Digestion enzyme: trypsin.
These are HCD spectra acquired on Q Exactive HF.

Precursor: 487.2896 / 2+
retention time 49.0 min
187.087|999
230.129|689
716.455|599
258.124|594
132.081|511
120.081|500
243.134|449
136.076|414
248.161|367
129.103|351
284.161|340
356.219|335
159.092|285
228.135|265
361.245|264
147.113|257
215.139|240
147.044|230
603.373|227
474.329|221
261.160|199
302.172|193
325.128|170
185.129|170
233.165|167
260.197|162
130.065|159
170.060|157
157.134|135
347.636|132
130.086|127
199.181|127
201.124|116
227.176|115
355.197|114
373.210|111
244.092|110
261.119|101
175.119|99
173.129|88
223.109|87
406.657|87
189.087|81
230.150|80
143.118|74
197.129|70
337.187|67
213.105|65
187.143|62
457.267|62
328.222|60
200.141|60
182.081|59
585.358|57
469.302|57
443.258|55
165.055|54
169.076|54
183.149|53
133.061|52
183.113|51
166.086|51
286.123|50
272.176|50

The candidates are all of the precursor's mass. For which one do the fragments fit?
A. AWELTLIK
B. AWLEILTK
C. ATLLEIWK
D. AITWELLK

Which one? B, AWLEILTK.

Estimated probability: 0.99
Annotated peaks: 230.129 a(2)+ | 716.455 y(6)+ | 258.124 b(2)+ | 248.161 y(2)+ | 129.103 y(1)-H2O+ | 356.219 int(LEI) | 159.092 Imm-W | 361.245 y(3)+ | 147.113 y(1)+ | 603.373 y(5)+ | 474.329 y(4)+ | 130.086 y(1)-NH3+ | 230.150 y(2)-H2O+ | 457.267 int(EILT) | 328.222 int(ILT) | 585.358 y(5)-H2O+ | 469.302 int(LEIL) | 443.258 y(7)-NH3++